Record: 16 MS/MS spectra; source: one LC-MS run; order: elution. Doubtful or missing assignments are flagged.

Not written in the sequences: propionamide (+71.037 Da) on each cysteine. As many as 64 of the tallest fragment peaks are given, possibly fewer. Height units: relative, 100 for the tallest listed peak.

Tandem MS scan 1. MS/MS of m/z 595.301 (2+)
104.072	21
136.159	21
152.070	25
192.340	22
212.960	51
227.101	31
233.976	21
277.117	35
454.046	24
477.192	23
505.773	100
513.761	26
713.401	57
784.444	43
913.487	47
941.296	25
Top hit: YP[Oxidation]EAGAGQKPR (0.35)
Explained peaks:
y(7)+ 713.40
y(8)+ 784.44
y(9)+ 913.49
y(10)++ 513.76
b(2)+ 277.12
b(4)+ 477.19

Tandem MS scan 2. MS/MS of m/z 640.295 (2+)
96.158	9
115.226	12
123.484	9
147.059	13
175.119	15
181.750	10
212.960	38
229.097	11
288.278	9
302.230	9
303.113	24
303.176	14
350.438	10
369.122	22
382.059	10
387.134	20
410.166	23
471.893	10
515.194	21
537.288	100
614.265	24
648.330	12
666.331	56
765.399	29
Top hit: not identified

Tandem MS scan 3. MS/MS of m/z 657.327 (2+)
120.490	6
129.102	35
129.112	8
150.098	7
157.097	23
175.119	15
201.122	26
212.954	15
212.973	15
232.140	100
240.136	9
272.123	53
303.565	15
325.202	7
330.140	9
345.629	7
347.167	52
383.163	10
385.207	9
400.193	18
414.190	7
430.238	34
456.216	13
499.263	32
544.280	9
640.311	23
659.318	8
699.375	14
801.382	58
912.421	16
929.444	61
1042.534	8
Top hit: GVDLQE[Methyl]NNPASR (0.90)
Theoretical neutral mass: 1312.6371 Da
Matched intensity: 50%
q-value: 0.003
From protein: Ras-related protein Rab-5C (RAB5C, Q58DS9)
Explained peaks:
y(1)+ 175.12
y(4)+ 430.24
y(5)+ 544.28
y(7)+ 801.38
y(8)+ 929.44
y(9)+ 1042.53
b(2)+ 157.10
b(3)+ 272.12
b(4)+ 385.21
y(6)-H2O+ 640.31
y(8)-NH3+ 912.42
y(8)-H2O++ 456.22
a(2)+ 129.10
immonium R 129.11

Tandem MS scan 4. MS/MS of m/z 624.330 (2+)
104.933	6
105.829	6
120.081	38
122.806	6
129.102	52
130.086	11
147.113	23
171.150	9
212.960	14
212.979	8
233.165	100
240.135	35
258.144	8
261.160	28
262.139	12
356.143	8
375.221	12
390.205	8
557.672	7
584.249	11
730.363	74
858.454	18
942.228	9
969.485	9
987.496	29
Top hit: FIEKPE[Methyl]DLDK (0.80); alternatively FIEKPED[Methyl]LDK (0.10)
Too few site-determining ions to place the modification firmly.
From protein: Glutathione S-transferase A1 (GSTA1, Q28035)
Explained peaks (top candidate):
y(1)+ 147.11
y(2)+ 262.14
y(3)+ 375.22
y(6)+ 730.36
y(7)+ 858.45
y(8)+ 987.50
b(2)+ 261.16
b(3)+ 390.21
y(1)-H2O+ 129.10
y(1)-NH3+ 130.09
b(8)-NH3+ 969.49
a(2)+ 233.17
int. EK-H2O 240.14
int. EK 258.14
int. PE[Methyl]D 356.14
immonium F 120.08

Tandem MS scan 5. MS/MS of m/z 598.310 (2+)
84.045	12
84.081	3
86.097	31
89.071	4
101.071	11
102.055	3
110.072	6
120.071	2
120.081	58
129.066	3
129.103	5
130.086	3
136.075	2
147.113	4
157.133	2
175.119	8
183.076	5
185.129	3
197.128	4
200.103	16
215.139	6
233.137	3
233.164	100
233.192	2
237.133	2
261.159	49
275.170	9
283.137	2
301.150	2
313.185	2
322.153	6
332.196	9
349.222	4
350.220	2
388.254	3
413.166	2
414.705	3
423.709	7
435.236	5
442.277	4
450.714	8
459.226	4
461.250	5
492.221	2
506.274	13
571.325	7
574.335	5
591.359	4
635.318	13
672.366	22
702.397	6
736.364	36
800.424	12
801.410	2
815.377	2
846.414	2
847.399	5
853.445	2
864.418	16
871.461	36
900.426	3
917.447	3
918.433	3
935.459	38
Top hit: FLAQTEALM[Oxidation]R (0.99)
Theoretical neutral mass: 1194.6067 Da
Matched intensity: 81%
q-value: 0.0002
From protein: Glucose-6-phosphate isomerase (GPI, Q3ZBD7)
Termini: one end was not made by the enzyme
Explained peaks:
y(1)+ 175.12
y(2)+ 322.15
y(3)+ 435.24
y(4)+ 506.27
y(5)+ 635.32
y(6)+ 736.36
y(7)+ 864.42
y(8)+ 935.46
b(2)+ 261.16
b(3)+ 332.20
y(4)-CH4SO+ 442.28
y(6)-CH4SO+ 672.37
y(7)-CH4SO+ 800.42
y(7)-H2O+ 846.41
y(7)-NH3+ 847.40
y(7)-H2O++ 423.71
y(8)-CH4SO+ 871.46
y(8)-H2O+ 917.45
y(8)-NH3+ 918.43
y(8)-H2O++ 459.23
a(2)+ 233.16
int. LA-CO 157.13
int. LA 185.13
int. AQ 200.10
int. AQT-H2O 283.14
int. AQT 301.15
int. LAQ 313.19
immonium E-H2O 84.05
immonium L/I 86.10
immonium Q 101.07
immonium E 102.06
immonium F 120.08

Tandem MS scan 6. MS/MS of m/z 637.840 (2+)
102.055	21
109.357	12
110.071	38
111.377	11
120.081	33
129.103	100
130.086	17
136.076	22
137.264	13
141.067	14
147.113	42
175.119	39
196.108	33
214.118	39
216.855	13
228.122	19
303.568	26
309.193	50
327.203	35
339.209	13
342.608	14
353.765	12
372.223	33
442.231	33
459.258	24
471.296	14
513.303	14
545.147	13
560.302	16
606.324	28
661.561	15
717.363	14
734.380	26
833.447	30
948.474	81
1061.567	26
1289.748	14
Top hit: [Formyl]-GKLDVQFSGPAK (0.90)
Theoretical neutral mass: 1273.6667 Da
Matched intensity: 65%
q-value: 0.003
Explained peaks:
y(1)+ 147.11
y(4)+ 372.22
y(5)+ 459.26
y(6)+ 606.32
y(7)+ 734.38
y(8)+ 833.45
y(9)+ 948.47
y(10)+ 1061.57
b(2)+ 214.12
b(3)+ 327.20
b(4)+ 442.23
y(1)-H2O+ 129.10
y(1)-NH3+ 130.09
y(7)-NH3+ 717.36
b(2)-H2O+ 196.11
b(3)-H2O+ 309.19
immonium F 120.08

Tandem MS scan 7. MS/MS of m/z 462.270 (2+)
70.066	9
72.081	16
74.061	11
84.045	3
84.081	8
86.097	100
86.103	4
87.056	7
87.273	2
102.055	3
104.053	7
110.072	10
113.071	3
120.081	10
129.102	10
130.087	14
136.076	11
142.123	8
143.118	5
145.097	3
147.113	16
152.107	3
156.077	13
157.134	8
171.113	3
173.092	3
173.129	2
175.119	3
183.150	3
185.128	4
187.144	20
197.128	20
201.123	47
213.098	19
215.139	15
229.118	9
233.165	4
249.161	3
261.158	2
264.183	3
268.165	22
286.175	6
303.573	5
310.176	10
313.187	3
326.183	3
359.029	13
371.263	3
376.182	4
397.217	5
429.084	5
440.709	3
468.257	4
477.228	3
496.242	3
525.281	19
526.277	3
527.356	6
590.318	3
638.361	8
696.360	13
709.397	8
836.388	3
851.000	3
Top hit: LTALGAALGH (0.99)
Theoretical neutral mass: 922.5236 Da
Matched intensity: 52%
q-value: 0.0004
From protein: Mitochondrial potassium channel (CCDC51, Q5E9Q3)
Termini: one end was not made by the enzyme
Explained peaks:
y(1)+ 156.08
y(2)+ 213.10
y(3)+ 326.18
y(4)+ 397.22
y(5)+ 468.26
y(6)+ 525.28
y(7)+ 638.36
y(8)+ 709.40
b(2)+ 215.14
b(3)+ 286.18
b(2)-H2O+ 197.13
b(3)-H2O+ 268.17
a(2)+ 187.14
int. LG-CO 143.12
int. TA-CO 145.10
int. AL-CO 157.13
int. LG 171.11
int. TA 173.09
int. AL 185.13
int. ALGA 313.19
immonium T 74.06
immonium L/I 86.10
immonium H 110.07

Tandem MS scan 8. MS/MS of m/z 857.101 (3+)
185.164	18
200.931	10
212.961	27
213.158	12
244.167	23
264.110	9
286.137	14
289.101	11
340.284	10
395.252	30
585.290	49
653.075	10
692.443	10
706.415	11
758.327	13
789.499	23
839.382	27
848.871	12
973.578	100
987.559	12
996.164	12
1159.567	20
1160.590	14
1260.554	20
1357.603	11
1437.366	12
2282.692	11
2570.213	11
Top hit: AE[Methyl]AASDAQPSAASEGPAAPSPPPPLLR (0.35)
Explained peaks:
y(6)+ 692.44
y(7)+ 789.50
y(7)++ 395.25
y(9)+ 973.58
b(3)+ 286.14
b(8)+ 758.33

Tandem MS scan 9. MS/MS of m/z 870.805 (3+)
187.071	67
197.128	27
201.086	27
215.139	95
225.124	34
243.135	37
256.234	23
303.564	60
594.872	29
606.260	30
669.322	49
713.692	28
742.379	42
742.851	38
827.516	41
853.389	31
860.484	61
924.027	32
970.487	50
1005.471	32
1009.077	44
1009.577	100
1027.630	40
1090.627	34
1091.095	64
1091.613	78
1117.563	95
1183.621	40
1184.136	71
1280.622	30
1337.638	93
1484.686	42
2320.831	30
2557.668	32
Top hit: ELGEYGLQAYTEVKTVTVRVPQK via the M+2 peak (0.90)
Theoretical neutral mass: 2607.3908 Da
Matched intensity: 28%
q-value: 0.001
From protein: Aldehyde dehydrogenase, mitochondrial (ALDH2, P20000)
Explained peaks:
y(7)+ 827.52
y(9)+ 1027.63
y(16)++ 924.03
y(18)++ 1009.08
y(19)++ 1090.63
b(2)+ 243.14
b(2)-H2O+ 225.12
a(2)+ 215.14
y(18)++ iso1 1009.58

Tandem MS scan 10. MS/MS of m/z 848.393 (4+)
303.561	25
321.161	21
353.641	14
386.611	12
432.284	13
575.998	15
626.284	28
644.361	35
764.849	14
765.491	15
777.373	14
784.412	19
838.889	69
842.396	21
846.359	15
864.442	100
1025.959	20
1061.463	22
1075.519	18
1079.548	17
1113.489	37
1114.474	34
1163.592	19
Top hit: EREEQM[Oxidation]LAHGYPAYTTSCAWLGYPDATLK via the M+2 peak (0.55)
Explained peaks:
y(4)+ 432.28
y(6)+ 644.36
y(8)+ 864.44
y(10)+ 1163.59
b(13)++ 764.85
b(19)++ 1113.49
b(21)+++ 842.40

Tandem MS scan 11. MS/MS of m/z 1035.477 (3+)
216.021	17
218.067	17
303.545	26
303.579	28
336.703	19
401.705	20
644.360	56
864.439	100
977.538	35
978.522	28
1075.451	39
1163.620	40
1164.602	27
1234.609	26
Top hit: EEQM[Oxidation]LAHGYPAYTTSCAWLGYPDATLK via the M+1 peak (0.60)
Explained peaks:
y(6)+ 644.36
y(8)+ 864.44
y(9)+ 977.54
y(10)+ 1163.62
b(9)+ 1075.45

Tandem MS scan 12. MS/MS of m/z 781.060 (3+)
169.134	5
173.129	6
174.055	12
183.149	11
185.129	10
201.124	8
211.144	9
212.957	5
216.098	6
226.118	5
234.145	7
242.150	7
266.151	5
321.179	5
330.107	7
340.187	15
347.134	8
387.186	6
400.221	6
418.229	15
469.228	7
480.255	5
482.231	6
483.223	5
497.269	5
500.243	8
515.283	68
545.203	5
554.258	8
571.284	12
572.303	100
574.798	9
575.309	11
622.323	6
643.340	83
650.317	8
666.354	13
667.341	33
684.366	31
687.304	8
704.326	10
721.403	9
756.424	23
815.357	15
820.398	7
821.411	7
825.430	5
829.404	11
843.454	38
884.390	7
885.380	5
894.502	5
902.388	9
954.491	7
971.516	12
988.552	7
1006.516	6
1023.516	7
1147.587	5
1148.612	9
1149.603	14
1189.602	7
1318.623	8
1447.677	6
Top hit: LASQGNLPLEEW[Dioxidation]QSLAGPPSSK (0.90)
Theoretical neutral mass: 2340.1598 Da
Matched intensity: 74%
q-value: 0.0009
From protein: Peroxisomal bifunctional enzyme (EHHADH, A0AAA9SND8)
Explained peaks:
y(2)+ 234.15
y(3)+ 321.18
y(4)+ 418.23
y(5)+ 515.28
y(6)+ 572.30
y(7)+ 643.34
y(8)+ 756.42
y(9)+ 843.45
y(10)+ 971.52
y(12)+ 1318.62
y(13)+ 1447.68
y(15)++ 829.40
b(2)+ 185.13
b(4)+ 400.22
b(6)+ 571.28
b(7)+ 684.37
b(9)+ 894.50
y(5)-H2O+ 497.27
y(10)-NH3+ 954.49
y(15)-H2O++ 820.40
b(6)-NH3+ 554.26
b(7)-H2O+ 666.35
b(7)-NH3+ 667.34
b(10)-NH3+ 1006.52
int. SL-CO 173.13
int. LP-CO 183.15
int. SL 201.12
int. LP 211.14
int. SQ 216.10
int. AGP 226.12
int. LAG 242.15
int. PLE 340.19
int. W[Dioxidation]Q 347.13
int. PLEE 469.23
int. PLEEW[Dioxidation]Q 815.36

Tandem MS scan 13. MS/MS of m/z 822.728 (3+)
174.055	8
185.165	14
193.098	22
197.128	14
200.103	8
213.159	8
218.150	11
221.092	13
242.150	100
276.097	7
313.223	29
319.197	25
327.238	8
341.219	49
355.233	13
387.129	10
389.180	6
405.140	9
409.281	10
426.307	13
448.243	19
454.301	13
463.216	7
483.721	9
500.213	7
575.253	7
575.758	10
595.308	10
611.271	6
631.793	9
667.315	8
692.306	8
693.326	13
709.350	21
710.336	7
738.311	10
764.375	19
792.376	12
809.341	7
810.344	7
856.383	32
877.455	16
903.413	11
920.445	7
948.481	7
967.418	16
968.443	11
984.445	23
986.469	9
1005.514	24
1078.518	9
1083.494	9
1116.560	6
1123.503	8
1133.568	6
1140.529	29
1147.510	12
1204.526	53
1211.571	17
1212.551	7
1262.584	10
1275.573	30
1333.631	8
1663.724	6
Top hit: GALVLGYEGW[Dioxidation]LAGYQM[Oxidation]NFETAK (0.85)
Theoretical neutral mass: 2465.1573 Da
Matched intensity: 66%
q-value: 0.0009
From protein: Non-selective voltage-gated ion channel VDAC1 (VDAC1, P45879)
Explained peaks:
y(2)+ 218.15
y(3)+ 319.20
y(4)+ 448.24
y(5)+ 595.31
y(6)+ 709.35
y(7)+ 856.38
y(8)+ 984.45
y(9)+ 1147.51
y(10)+ 1204.53
y(11)+ 1275.57
y(14)+ 1663.72
b(3)+ 242.15
b(4)+ 341.22
b(5)+ 454.30
b(10)+ 1078.52
y(8)-CH4SO+ 920.45
y(8)-NH3+ 967.42
y(8)-H2O++ 483.72
y(10)-CH4SO+ 1140.53
y(11)-CH4SO+ 1211.57
a(4)+ 313.22
a(5)+ 426.31
int. LV-CO 185.17
int. GY-CO 193.10
int. LV 213.16
int. GY 221.09
int. GW[Dioxidation] 276.10
int. EGW[Dioxidation]-H2O 387.13
int. GW[Dioxidation]L 389.18
int. EGW[Dioxidation] 405.14
int. LGYE 463.22

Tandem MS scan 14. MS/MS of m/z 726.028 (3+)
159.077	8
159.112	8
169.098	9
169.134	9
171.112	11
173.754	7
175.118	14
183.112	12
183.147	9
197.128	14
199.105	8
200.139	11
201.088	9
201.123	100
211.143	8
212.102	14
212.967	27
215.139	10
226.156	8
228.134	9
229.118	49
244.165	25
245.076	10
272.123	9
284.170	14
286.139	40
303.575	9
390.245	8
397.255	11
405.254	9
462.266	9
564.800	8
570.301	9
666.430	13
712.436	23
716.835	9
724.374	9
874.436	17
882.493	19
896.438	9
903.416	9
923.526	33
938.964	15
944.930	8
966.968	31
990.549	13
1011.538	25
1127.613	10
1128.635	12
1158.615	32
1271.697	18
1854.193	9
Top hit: DLGVDETCLFESEGLVLHK via the M+1 peak (0.99)
Theoretical neutral mass: 2174.0565 Da
Matched intensity: 40%
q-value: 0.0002
From protein: Growth arrest specific 2 (GAS2, A0AAA9TM87)
Explained peaks:
y(2)+ 284.17
y(3)+ 397.26
y(6)+ 666.43
y(8)+ 882.49
y(9)+ 1011.54
y(10)+ 1158.62
y(11)+ 1271.70
b(2)+ 229.12
b(3)+ 286.14
a(2)+ 201.12
int. GVD 272.12

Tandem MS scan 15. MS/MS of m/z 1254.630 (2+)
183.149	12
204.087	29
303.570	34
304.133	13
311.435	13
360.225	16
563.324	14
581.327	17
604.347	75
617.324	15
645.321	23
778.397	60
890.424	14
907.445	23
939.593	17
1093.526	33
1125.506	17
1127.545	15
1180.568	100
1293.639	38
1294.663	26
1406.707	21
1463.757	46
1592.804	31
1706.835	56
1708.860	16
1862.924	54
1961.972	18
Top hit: LEVGM[Oxidation]VGVNEGLISSVECPFGGVK via the M+1 peak (0.99)
Theoretical neutral mass: 2506.2447 Da
Matched intensity: 75%
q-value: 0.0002
From protein: Succinate-semialdehyde dehydrogenase (ALDH5A1, A0AAA9TXM1)
Explained peaks:
y(4)+ 360.23
y(6)+ 604.35
y(7)+ 778.40
y(8)+ 907.45
y(10)+ 1093.53
y(11)+ 1180.57
y(12)+ 1293.64
y(13)+ 1406.71
y(14)+ 1463.76
y(15)+ 1592.80
y(16)+ 1706.84
y(18)+ 1862.92
y(19)+ 1961.97
b(6)+ 645.32
y(8)-NH3+ 890.42
b(6)-CH4SO+ 581.33
int. VGM[Oxidation] 304.13

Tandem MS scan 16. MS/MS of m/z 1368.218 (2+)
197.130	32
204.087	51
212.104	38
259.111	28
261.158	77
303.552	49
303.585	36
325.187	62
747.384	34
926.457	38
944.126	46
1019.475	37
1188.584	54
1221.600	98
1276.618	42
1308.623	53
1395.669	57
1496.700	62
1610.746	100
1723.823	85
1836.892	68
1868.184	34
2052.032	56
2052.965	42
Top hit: IFVPNISQLLNTSSPTFELEDSVGK (0.90)
Theoretical neutral mass: 2734.4065 Da
Matched intensity: 66%
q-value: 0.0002
From protein: Secernin-3 (SCRN3, Q17QS0)
Termini: one end was not made by the enzyme
Explained peaks:
y(7)+ 747.38
y(11)+ 1221.60
y(12)+ 1308.62
y(13)+ 1395.67
y(14)+ 1496.70
y(15)+ 1610.75
y(16)+ 1723.82
y(17)+ 1836.89
y(19)+ 2052.03
y(22)++ 1188.58
b(2)+ 261.16
int. PN 212.10
int. PNI 325.19

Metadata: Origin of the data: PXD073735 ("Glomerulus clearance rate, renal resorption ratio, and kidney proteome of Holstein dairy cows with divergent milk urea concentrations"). Origin (species): Bos taurus. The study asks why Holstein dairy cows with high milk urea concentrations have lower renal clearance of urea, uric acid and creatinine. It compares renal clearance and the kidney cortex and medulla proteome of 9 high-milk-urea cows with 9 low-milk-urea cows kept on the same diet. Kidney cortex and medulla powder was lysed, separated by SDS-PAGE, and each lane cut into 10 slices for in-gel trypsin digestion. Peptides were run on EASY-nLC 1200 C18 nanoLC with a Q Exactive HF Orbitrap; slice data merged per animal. The sample: strain: German Holstein; material: kidney cortex and medulla; medium: total mixed ration, 15% crude protein. Cleavage enzyme: trypsin. The mass spectrometer was Q Exactive HF.